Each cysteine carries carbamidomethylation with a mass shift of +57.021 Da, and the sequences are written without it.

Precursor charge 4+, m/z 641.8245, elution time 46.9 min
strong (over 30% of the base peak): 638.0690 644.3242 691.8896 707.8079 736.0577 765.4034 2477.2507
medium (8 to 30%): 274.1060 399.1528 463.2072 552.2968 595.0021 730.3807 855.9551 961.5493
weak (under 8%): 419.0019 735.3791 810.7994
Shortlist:
1) SGESPNPDRELIHESLRTEIER (60%)
2) something unlisted (40%)
What each peak is:
735.3791: y18+++
2477.2507: y21
274.1060: b3

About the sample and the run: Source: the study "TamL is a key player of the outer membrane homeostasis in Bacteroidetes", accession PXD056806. Sampled organism(s): Flavobacterium johnsoniae. Sample conditions: medium: CYE medium. Digestion enzyme: trypsin. Acquired on timsTOF Pro.